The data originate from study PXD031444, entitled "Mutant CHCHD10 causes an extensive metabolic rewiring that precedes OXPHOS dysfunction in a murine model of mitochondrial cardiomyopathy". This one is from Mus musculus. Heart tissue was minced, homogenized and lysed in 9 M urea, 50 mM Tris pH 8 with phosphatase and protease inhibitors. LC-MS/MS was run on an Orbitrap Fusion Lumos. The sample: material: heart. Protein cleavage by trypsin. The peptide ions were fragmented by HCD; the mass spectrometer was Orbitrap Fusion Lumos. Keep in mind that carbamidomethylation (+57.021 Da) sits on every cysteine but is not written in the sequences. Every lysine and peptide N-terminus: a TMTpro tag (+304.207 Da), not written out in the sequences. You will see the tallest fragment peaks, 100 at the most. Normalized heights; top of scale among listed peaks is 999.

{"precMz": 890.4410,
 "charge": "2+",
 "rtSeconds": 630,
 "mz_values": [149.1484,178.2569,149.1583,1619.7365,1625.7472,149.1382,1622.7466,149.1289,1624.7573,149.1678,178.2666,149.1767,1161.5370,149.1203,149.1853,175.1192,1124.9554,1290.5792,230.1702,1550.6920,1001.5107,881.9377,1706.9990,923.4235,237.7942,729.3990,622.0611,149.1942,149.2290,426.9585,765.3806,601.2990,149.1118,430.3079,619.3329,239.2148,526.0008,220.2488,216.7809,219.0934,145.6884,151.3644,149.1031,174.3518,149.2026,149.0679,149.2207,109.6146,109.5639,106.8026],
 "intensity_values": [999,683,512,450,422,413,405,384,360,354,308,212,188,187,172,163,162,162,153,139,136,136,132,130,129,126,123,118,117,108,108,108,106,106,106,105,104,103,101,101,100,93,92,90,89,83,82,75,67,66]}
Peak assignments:
  175.1192 y1 +R
  729.3990 y6
  1001.5107 y9 +GSQ
  1161.5370 y10 +C
  1290.5792 y11 +E
  619.3329 b3 +GQE
  923.4235 b6 +CGS
  881.9377 parent-NH3^2+
Peptide call: GQECGSQQAVQQR [90%]
Elemental formula: C64[13C]7H119N23[15N]2O26S
Calculated monoisotopic mass: 1778.8654 Da
Share of listed intensity explained: 12%
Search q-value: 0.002
Protein: Paladin (Pald1, P70261)
Protein's organism: Mus musculus